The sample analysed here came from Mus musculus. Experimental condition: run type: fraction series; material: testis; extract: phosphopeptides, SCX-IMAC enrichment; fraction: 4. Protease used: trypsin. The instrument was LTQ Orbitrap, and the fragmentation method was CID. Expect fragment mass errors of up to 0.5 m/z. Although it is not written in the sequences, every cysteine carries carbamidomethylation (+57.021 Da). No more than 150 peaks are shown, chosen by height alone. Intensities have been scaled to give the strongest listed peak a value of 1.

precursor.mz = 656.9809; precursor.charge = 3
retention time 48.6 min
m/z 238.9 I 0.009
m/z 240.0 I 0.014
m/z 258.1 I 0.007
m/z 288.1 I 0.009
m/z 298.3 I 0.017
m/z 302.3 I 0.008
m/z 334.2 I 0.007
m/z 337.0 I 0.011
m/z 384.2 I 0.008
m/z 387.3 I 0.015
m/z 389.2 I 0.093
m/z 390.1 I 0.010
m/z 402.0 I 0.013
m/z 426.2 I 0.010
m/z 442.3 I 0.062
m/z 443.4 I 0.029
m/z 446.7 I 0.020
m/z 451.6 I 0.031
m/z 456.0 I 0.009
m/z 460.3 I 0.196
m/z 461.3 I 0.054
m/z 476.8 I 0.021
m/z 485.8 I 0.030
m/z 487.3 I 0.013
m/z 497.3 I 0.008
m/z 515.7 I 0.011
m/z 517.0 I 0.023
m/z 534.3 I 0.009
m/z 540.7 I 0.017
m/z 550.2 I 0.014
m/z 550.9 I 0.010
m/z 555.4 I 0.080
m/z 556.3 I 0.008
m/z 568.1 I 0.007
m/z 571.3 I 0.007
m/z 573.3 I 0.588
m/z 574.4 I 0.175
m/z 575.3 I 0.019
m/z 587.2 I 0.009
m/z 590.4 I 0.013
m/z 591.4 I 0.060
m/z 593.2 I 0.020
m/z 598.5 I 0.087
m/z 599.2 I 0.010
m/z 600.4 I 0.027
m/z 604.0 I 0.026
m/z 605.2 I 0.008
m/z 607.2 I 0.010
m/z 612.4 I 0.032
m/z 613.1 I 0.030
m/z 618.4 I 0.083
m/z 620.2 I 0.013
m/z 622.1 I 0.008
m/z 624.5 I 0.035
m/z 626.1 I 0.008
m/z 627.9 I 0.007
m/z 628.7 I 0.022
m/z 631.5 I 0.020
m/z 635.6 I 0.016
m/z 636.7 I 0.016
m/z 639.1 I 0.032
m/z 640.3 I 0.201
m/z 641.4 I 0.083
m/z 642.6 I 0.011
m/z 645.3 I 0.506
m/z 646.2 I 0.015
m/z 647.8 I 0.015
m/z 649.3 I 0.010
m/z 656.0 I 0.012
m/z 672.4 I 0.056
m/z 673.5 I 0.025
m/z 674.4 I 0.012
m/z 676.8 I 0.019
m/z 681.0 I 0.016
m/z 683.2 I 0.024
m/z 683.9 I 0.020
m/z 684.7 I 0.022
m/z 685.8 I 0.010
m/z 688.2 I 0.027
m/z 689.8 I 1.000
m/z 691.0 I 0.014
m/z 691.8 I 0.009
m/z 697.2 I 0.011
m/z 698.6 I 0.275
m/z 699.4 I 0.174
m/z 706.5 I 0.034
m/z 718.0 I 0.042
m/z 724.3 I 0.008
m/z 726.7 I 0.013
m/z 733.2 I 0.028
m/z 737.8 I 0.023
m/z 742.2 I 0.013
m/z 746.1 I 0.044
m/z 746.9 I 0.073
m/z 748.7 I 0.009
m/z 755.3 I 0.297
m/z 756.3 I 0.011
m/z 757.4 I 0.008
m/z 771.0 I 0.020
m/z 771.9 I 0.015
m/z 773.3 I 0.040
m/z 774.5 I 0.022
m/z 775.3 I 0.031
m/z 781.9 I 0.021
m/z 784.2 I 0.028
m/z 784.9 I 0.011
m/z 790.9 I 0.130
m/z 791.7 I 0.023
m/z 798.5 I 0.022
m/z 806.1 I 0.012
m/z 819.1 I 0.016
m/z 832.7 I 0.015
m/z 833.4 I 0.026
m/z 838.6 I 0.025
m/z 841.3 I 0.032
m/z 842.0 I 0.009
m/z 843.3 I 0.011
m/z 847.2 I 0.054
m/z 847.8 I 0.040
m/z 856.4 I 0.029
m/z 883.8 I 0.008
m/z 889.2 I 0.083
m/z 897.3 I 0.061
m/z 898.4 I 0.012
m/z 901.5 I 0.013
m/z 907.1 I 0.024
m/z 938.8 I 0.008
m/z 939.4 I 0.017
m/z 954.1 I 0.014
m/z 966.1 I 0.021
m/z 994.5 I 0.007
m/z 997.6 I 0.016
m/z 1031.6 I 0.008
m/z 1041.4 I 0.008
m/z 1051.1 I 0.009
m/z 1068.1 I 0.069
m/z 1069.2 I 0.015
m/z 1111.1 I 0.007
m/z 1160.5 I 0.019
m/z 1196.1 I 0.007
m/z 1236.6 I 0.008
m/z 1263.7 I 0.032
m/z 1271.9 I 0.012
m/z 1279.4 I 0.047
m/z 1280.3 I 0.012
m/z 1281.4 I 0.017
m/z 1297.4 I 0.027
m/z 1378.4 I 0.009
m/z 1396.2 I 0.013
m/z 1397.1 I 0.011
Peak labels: y(3) +TLR at 389.2; y(4) +A at 460.3; y(5) +L at 573.3; y(6) +V at 672.4; y(12)++ at 683.2; y(16)++ at 856.4; b(12)++ at 598.5; b(13) +T at 1297.4; b(14)++ +V at 698.6; b(15)++ +L at 755.3; b(16)++ +A at 790.9; y(5)-H2O at 555.4; y(14)-H2O++ at 775.3; b(11)-H3PO4++ at 485.8; b(13)-H2O++ at 640.3; b(14)-H2O++ at 689.8; b(15)-H3PO4++ at 706.5; b(18)-H2O++ at 889.2; y(3) 13C at 390.1; y(4) 13C at 461.3; y(5)-H2O 13C at 556.3; y(5) 13C at 574.4; y(6) 13C at 673.5
Peptide: ASVGSDSS[+79.9663]PAEQTVLATLR
Posterior probability: 0.90
Also possible: ASVGSDS[+79.9663]SPAEQTVLATLR 0.10
These differ only in where the modification sits.
Mods: phosphorylation on S8 | Elemental formula: C78H134N23O34P | Calculated monoisotopic mass: 1967.9201 Da | Precursor mass error: +0.4 ppm | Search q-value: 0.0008